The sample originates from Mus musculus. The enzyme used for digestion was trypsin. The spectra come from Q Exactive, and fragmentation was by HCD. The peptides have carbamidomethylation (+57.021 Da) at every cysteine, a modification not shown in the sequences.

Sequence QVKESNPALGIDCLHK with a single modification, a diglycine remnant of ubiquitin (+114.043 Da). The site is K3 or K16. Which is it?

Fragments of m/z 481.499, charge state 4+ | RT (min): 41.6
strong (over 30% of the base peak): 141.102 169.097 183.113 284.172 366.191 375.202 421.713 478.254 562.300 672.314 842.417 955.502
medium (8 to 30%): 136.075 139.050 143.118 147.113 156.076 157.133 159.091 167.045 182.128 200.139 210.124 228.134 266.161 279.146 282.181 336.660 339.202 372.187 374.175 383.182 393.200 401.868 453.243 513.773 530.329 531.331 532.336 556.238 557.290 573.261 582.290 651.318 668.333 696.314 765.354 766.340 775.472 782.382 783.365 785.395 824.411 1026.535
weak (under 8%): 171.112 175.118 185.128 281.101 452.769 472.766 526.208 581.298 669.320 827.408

The modified site is K3, giving QVK(gg)ESNPALGIDCLHK. Compatible with y10 3+ at 375.202, y5 at 672.314 and y7 at 842.417: K3. Not compatible: K16.

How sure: 0.99
Peak assignments: 842.417 y7 | 672.314 y5 | 169.097 int(PA) | 375.202 y10 3+ | 562.300 y10 2+ | 478.254 y8 2+ | 955.502 y8 | 421.713 y7 2+ | 141.102 int(PA-CO) | 284.172 y2 | 200.139 a2 | 557.290 y4 | 785.395 y6 | 453.243 b3-NH3 | 513.773 y9 2+ | 143.118 int(LG-CO) | 1026.535 y9 | 339.202 int(PALG) | 157.133 int(AL-CO) | 282.181 int(PAL) | 266.161 y2-H2O | 147.113 y1 | 668.333 b5-H2O | 782.382 b6-H2O | 279.146 y4 2+ | 582.290 b4-NH3 | 824.411 y7-H2O | 336.660 y5 2+ | 393.200 y6 2+ | 783.365 b6-NH3 | 573.261 int(K(gg)ESN) | 372.187 int(K(gg)E) | 210.124 b2-H2O | 228.134 b2 | 669.320 b5-NH3 | 526.208 int(DCLH) | 581.298 b4-H2O | 171.112 int(LG) | 185.128 int(AL)